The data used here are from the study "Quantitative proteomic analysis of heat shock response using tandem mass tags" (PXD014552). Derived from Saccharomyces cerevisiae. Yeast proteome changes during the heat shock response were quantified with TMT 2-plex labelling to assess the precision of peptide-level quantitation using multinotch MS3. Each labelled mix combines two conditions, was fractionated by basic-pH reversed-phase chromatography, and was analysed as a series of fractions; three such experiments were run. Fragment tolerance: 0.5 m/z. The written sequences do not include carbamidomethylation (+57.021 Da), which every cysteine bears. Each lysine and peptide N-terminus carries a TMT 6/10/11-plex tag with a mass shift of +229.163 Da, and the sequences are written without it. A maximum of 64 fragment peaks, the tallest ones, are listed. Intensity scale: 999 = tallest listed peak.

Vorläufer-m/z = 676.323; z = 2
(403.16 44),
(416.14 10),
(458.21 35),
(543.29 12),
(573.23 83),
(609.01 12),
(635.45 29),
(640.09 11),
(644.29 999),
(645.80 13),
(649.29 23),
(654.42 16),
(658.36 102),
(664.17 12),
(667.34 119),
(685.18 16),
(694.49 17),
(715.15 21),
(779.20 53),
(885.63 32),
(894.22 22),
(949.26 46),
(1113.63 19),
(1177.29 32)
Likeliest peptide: IDDNM(+15.99)DLDR
Probability correct: 98%
Modifications: oxidation on M5 | Molecular formula: C51[13C]4H91N14[15N]O22S | Intensity explained: 24% | Cleavages seen: 4 of 8 | Protein match: Translation initiation factor eIF2B subunit epsilon (GCD6, P32501) | Protein positions: 420-428 | Neutral mass: 1350.631 Da | Stretches of unproven order: I1-D2, N4-D6, L7-D8
Peak identities:
(403.16 44) y3,
(416.14 10) none,
(458.21 35) b2,
(543.29 12) none,
(573.23 83) b3,
(609.01 12) none,
(635.45 29) none,
(640.09 11) none,
(644.29 999) none,
(645.80 13) none,
(649.29 23) none,
(654.42 16) none,
(658.36 102) none,
(664.17 12) none,
(667.34 119) precursor-H2O++,
(685.18 16) none,
(694.49 17) none,
(715.15 21) none,
(779.20 53) y6,
(885.63 32) none,
(894.22 22) y7,
(949.26 46) b6,
(1113.63 19) none,
(1177.29 32) b8